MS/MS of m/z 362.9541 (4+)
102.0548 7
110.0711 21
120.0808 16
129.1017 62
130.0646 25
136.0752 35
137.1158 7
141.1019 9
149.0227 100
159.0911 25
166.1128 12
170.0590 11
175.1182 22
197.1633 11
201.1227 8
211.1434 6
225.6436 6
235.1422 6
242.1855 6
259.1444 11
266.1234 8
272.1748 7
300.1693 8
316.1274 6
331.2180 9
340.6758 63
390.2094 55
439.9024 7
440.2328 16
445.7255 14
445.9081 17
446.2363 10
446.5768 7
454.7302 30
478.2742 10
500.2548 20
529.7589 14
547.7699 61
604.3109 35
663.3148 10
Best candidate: IKLWEVYGERR [high]
Calculated mass: 1447.7936 Da | Precursor error: -4.3 ppm | Intensity explained: 56% | Organism: Homo sapiens | Neutral mass: 1447.787 Da | Residues the ladder does not order: G8-E9
Peak annotations: [(175.1182, "y1"), (331.2180, "y2"), (166.1128, "y2^2"), (259.1444, "y4^2"), (340.6758, "y5^2"), (390.2094, "y6^2"), (454.7302, "y7^2"), (547.7699, "y8^2"), (604.3109, "y9^2"), (445.9081, "y10^3"), (242.1855, "b2"), (500.2548, "y4-NH3"), (663.3148, "y5-NH3"), (445.7255, "y7-H2O^2"), (272.1748, "int. LW-CO"), (300.1693, "int. LW"), (316.1274, "int. WE"), (102.0548, "imm(E)"), (136.0752, "imm(Y)"), (159.0911, "imm(W)")]

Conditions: Organism(s): Homo sapiens. The sample: extract: whole proteome; method: triplex SILAC (light/medium/heavy), basic reversed-phase fractionation, Q Exactive; silac mix: light lenalidomide 1 uM, medium lenalidomide 10 uM, heavy DMSO; fraction: 20. Protease: trypsin. Fragmentation was carried out by HCD.